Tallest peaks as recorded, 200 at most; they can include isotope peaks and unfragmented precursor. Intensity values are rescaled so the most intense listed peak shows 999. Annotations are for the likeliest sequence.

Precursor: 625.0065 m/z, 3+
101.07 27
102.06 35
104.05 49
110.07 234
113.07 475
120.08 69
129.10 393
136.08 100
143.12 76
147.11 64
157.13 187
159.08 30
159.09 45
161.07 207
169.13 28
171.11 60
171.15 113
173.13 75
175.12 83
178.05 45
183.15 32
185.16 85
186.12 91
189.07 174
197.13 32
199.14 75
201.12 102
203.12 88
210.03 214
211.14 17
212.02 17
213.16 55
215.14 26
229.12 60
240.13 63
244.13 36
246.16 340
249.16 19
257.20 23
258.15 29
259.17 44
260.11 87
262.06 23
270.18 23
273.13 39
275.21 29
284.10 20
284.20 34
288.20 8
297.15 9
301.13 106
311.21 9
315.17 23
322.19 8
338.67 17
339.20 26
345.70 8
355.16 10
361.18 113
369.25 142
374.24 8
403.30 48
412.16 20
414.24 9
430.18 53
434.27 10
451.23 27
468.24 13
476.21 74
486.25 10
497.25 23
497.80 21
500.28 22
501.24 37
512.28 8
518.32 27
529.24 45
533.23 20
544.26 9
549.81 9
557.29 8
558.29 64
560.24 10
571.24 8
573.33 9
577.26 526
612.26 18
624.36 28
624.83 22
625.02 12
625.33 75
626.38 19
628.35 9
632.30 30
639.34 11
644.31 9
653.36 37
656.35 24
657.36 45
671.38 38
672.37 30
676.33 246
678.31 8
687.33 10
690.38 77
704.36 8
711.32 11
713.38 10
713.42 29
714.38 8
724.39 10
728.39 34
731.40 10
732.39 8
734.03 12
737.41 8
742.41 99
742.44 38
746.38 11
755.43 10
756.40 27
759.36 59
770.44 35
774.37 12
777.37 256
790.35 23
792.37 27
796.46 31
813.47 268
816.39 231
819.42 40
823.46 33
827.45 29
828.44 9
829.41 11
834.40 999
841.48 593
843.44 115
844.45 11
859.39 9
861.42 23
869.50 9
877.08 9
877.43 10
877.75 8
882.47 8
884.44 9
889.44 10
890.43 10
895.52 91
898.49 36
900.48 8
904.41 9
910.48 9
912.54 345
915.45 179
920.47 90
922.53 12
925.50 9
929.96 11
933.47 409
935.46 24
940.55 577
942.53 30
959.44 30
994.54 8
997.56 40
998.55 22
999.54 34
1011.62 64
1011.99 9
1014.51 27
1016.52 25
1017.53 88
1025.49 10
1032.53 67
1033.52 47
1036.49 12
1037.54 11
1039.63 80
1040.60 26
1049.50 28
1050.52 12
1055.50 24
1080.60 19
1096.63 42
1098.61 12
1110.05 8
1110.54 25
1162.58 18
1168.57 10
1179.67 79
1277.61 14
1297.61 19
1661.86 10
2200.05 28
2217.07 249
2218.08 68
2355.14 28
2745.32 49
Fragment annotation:
| m/z | ion |
|---|---|
| 175.12 | y1 |
| 246.16 | y2 |
| 361.18 | y3 |
| 476.21 | y4 |
| 577.26 | y5 |
| 676.33 | y6 |
| 338.67 | y6++ |
| 777.37 | y7 |
| 834.40 | y8 |
| 933.47 | y9 |
| 1032.53 | y10 |
| 186.12 | b2 |
| 315.17 | b3 |
| 558.29 | b5 |
| 742.41 | b7 |
| 841.48 | b8 |
| 940.55 | b9 |
| 1096.63 | b11 |
| 560.24 | y5-NH3 |
| 759.36 | y7-H2O |
| 816.39 | y8-H2O |
| 915.45 | y9-H2O |
| 297.15 | b3-H2O |
| 653.36 | b6-H2O |
| 724.39 | b7-H2O |
| 823.46 | b8-H2O |
| 922.53 | b9-H2O |
| 1179.67 | b12-H2O |
| 143.12 | internal AV-CO |
| 159.08 | internal GT |
| 171.11 | internal AV |
| 171.15 | internal VV-CO |
| 173.13 | internal TV-CO |
| 199.14 | internal VV |
| 201.12 | internal TV |
| 240.13 | internal KE-H2O |
| 244.13 | internal DK |
| 258.15 | internal KE |
| 270.18 | internal AVV |
| 284.20 | internal IAV |
| 369.25 | internal AVVV |
| 486.25 | internal EDKI |
| 102.06 | immonium E |
Peptide call: GKEDKIAVVVGTVTDDAR, probability 98%
Modifications: none; Chemical formula: C79H137N23O29; Monoisotopic mass: 1871.9953 Da; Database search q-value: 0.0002; Source protein: Eukaryotic ribosomal protein L18, putative (ACA1_326820, L8HM38); Position in protein: 73-90; Protein's organism: Acanthamoeba castellanii; Neutral mass: 1871.998 Da

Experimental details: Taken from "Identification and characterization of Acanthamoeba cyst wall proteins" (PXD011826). Species: Acanthamoeba castellanii str. Neff. Proteomic identification of cyst wall proteins of Acanthamoeba castellanii from purified mature cyst walls. Biological replicates were digested in solution or in gel with trypsin or chymotrypsin and analysed by LC-MS/MS to identify lectin families. Sample conditions: strain: Neff; material: purified mature cyst walls. Proteins were subjected to digestion with trypsin.